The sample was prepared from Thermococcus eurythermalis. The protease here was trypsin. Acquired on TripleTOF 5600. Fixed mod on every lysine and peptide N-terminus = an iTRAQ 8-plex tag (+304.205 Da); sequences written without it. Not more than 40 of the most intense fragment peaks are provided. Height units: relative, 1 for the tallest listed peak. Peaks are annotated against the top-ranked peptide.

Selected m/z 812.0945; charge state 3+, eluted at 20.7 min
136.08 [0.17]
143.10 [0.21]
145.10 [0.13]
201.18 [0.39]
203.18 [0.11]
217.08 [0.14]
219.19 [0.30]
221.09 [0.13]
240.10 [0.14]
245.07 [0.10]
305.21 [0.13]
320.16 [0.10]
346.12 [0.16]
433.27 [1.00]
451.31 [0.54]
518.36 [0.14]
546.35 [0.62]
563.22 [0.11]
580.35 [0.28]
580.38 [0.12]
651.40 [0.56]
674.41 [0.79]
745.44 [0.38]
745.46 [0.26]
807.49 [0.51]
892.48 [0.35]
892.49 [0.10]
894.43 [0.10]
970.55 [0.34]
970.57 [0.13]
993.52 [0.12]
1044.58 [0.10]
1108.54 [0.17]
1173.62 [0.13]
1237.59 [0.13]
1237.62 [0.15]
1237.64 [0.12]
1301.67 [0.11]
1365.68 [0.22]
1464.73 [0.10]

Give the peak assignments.
Imm-Y (136.08), internal TD (217.08), internal YG (221.09), cleaved tag (305.21), internal VYG (320.16), b1 (433.27), y1 (451.31), a2 (518.36), b2 (546.35), y2 (580.35), y3 (651.40), b3 (674.41), b4 (745.46), y5 (807.49), b5 (892.49), y6 (970.55), b6 (993.52), b7 (1108.54), b8 (1237.59), b9 (1365.68), b10 (1464.73)

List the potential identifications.
QIQAM[+15.9949]TDEQVYGVAEK
Assignment confidence: 99%

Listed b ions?
b1, b2, b3, b4, b5, b6, b7, b8, b9 and b10.

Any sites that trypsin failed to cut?
Missed cleavages: none.